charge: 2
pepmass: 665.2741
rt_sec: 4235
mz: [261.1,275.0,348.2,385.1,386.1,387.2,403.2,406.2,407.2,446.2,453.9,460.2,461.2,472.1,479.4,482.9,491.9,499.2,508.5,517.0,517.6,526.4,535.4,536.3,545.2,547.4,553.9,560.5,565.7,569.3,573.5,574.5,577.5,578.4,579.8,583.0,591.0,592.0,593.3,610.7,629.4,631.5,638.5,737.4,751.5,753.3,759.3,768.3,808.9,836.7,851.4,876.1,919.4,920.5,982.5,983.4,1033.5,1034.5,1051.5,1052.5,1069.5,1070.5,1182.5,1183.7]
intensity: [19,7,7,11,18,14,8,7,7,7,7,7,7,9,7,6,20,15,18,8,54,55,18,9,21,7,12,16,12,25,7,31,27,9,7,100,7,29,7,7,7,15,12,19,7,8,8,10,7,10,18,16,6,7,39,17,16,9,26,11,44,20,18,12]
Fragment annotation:
m/z 261.1: y(2) +IE
m/z 348.2: y(3) +S
m/z 479.4: y(4) +M
m/z 593.3: y(5) +N
m/z 753.3: y(6) +C[+57.0215]
m/z 446.2: b(4)
m/z 577.5: b(5) +M
m/z 737.4: b(6) +C[+57.0215]
m/z 851.4: b(7) +N
m/z 982.5: b(8) +M
m/z 491.9: b(8) 2+
m/z 1069.5: b(9) +S
m/z 535.4: b(9) 2+
m/z 1182.5: b(10) +I
m/z 592.0: b(10) 2+
m/z 461.2: y(4)-H2O
m/z 1051.5: b(9)-H2O
m/z 526.4: b(9)-H2O 2+
m/z 583.0: b(10)-H2O 2+
m/z 578.4: b(5) isotope
m/z 983.4: b(8) isotope
m/z 1052.5: b(9)-H2O isotope
m/z 1070.5: b(9) isotope
m/z 1183.7: b(10) isotope
Rank 1: ARMSMC[+57.0215]NMSIE (confidence 99%)
Formula: C50H88N16O18S4
Theoretical neutral mass: 1328.5345 Da
Explained intensity: 53%
Backbone bonds with an ion: 7 of 10
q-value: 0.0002
Protein's organism: Schizosaccharomyces pombe
Observed mass: 1328.534 Da
Order taken from the database: A1-S4

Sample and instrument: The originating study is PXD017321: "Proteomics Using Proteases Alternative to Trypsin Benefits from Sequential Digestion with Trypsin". Source species: Schizosaccharomyces pombe OY26. Conditions of this sample: strain: oy26; material: whole cell lysate; extract: in-gel digest with GluC. Proteins were subjected to digestion with Glu-C. Data were collected with CID fragmentation on LTQ Orbitrap Elite. Expect fragment mass errors of up to 0.5 m/z.